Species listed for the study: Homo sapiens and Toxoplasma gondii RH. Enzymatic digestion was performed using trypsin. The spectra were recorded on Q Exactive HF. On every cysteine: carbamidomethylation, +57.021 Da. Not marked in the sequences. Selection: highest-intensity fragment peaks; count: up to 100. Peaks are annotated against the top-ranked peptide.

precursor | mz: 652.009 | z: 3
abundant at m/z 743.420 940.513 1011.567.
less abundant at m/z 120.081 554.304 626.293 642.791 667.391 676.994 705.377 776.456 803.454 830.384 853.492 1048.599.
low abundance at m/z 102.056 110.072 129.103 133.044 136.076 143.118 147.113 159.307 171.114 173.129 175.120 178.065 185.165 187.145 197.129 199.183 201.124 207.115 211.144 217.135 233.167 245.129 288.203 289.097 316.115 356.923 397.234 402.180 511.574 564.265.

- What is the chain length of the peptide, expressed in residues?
  A total of 17 residues.

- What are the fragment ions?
  175.120 (y1+); 288.203 (y2+); 554.304 (y4+); 667.391 (y5+); 853.492 (y7+); 940.513 (y8+); 1011.567 (y9+); 289.097 (b2+); 402.180 (b3+); 830.384 (b7+); 133.044 (a1+); 316.115 (internal AED); 102.056 (imm. E); 110.072 (imm. H)

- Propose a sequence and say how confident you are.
  CQLLAEDLASSVLEHIR 99%

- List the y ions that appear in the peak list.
  y1, y2, y4, y5, y7, y8 and y9.

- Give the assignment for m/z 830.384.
  m/z 830.384 is due to b7+, that is, the first 7 residues (CQLLAED), charge 1+.

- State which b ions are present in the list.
  b2, b3 and b7.